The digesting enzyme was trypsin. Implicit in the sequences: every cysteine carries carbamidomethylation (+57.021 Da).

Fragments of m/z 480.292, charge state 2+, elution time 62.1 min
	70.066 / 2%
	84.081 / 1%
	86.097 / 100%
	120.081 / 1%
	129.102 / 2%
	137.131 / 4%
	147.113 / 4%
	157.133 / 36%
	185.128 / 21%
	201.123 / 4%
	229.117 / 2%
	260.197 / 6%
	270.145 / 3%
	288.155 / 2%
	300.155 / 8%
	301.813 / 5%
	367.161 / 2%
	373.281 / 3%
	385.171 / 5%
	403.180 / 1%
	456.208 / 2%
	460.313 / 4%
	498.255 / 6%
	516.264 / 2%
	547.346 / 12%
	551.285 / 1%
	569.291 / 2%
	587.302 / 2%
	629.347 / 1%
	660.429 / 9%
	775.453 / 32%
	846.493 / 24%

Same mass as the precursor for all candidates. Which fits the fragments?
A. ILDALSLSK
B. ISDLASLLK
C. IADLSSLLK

C
Per candidate, the matched b and y ions number 3 for A, 7 for B and 11 for C.

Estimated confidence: high, 99%
Annotation: immonium L/I at 86.097 | a2+ at 157.133 | y7+ at 775.453 | y8+ at 846.493 | b2+ at 185.128 | y5+ at 547.346 | y6+ at 660.429 | b3+ at 300.155 | y2+ at 260.197 | y1+ at 147.113 | y4+ at 460.313 | internal LS at 201.123 | internal LSS-H2O at 270.145 | y3+ at 373.281 | internal DL at 229.117 | b6-H2O+ at 569.291 | y1-H2O+ at 129.102 | internal LSS at 288.155 | b6+ at 587.302 | internal DLSS at 403.180 | immonium K-NH3 at 84.081